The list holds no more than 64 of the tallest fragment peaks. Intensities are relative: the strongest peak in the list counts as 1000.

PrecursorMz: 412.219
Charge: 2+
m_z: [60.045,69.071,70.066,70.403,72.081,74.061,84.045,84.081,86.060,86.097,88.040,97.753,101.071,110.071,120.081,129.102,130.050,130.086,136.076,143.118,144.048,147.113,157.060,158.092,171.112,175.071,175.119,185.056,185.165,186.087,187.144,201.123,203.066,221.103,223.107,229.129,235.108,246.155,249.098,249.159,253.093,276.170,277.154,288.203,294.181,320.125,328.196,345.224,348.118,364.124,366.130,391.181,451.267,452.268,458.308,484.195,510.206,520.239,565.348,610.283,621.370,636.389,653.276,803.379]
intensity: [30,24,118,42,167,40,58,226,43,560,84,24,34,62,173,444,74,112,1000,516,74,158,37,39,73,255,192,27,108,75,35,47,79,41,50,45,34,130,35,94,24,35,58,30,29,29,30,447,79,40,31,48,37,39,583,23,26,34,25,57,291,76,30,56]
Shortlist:
  DSYLVAR (prob. 0.99)
Molecular formula: C36H58N10O12
Explained intensity: 63%
Backbone bonds with an ion: 5 of 6
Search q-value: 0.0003
Organism: Flavobacterium johnsoniae
Measured neutral mass: 822.423 Da
Residues whose order the peaks leave open: D1-S2
Explained peaks:
- y1, 175.119
- y2, 246.155
- y3, 345.224
- y4, 458.308
- y5, 621.370
- b2, 203.066
- b3, 366.130
- y1-17, 158.092
- y2-17, 229.129
- y3-17, 328.196
- b2-18, 185.056
- b3-18, 348.118
- a1, 88.040
- a2, 175.071
- internal VA-28, 143.118
- internal VA, 171.112
- internal YL-28, 249.159
- internal YL, 277.154
- imm S, 60.045
- imm V, 72.081
- imm L/I, 86.097
- imm Y, 136.076

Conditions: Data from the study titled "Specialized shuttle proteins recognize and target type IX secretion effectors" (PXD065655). The sample under study is from Flavobacterium johnsoniae. Sample details: strain: CJ1827 (streptomycin-resistant derivative of ATCC 17061); material: cell lysate; medium: Casitone Yeast Extract (CYE); extract: anti-GFP co-immunoprecipitation after DSSO cross-linking. The digest was prepared with trypsin. Instrument = Q Exactive Plus. Where isotope peaks gave a fragment's charge, it was converted to its singly charged m/z.